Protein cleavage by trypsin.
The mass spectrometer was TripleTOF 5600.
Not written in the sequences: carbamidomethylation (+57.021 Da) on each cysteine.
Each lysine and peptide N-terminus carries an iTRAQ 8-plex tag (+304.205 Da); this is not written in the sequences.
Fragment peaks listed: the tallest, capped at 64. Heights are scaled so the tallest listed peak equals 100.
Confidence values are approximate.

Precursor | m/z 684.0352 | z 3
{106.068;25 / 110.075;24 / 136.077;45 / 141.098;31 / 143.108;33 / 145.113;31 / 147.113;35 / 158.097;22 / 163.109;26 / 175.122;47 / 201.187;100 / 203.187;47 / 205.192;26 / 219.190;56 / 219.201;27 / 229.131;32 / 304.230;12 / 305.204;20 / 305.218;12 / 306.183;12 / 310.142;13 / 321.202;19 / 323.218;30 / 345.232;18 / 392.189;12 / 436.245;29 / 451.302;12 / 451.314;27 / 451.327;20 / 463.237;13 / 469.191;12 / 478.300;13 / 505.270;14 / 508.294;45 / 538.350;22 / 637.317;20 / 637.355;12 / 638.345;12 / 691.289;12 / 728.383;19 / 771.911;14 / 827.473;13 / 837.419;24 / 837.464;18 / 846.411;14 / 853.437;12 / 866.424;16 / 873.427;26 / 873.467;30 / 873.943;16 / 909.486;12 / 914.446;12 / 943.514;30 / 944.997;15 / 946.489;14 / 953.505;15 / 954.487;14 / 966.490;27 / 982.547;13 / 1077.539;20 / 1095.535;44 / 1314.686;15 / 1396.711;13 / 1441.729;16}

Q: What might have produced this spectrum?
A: MSKEETVEYVAR (almost certain)

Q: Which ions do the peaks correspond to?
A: 175.12 = y1, 508.29 = y4, 136.08 = Y immonium, 1095.54 = y9, 229.13 = y2-NH3, 436.25 = b1, 966.49 = y8, 1077.54 = y9-H2O, 505.27 = b2-H2O, 771.91 = b8^2+, 478.30 = b3^2+, 853.44 = b9^2+